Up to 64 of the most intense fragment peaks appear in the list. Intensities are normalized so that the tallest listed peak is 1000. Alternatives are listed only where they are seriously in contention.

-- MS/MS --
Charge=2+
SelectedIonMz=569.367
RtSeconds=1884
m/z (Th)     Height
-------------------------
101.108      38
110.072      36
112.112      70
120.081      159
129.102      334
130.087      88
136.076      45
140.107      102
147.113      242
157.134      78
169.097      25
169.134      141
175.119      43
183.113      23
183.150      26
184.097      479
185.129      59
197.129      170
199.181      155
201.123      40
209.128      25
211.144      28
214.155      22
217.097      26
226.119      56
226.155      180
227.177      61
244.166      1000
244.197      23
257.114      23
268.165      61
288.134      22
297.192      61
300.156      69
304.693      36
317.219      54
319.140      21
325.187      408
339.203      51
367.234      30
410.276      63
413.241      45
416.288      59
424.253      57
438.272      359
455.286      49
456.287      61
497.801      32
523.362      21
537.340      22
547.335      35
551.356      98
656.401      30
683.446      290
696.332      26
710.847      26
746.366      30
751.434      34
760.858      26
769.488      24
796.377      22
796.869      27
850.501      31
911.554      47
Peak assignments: 129.102 [y1-H2O] | 683.446 [y7] | 147.113 [y1] | 199.181 [a2] | 130.087 [y1-NH3] | 227.177 [b2] | 456.287 [y8^2] | 416.288 [y4] | 317.219 [y3] | 455.286 [b3] | 911.554 [y8] | 101.108 [imm. K]
Likeliest peptide: LLK(succ)PAVVGIK
Confidence: confident, 99%
Modifications: succinylation on K3
Chemical formula: C54H96N12O14
Intensity explained: 24%
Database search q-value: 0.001
Source protein: Voltage-dependent calcium channel subunit alpha-2/delta-1 (Cacna2d1, O08532)
Protein positions: 806-815
Stretches of unproven order: P4-V6, G8-I9

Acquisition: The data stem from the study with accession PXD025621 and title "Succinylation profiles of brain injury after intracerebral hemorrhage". Taxonomy: Mus musculus. The study asks how lysine succinylation of brain proteins changes after intracerebral hemorrhage in mice. Hemorrhage was induced by collagenase injection into the left striatum, with saline-injected sham controls. Brain tissue was taken 3 days later for label-free quantitative succinylproteomics, with three biological replicates per group. The sample: strain: C57BL/6; material: brain tissue; treatment: sham (saline injection); time: 3 days after surgery; extract: succinyllysine-enriched peptides. Proteolytic enzyme: trypsin. Measured on Q Exactive HF (HCD).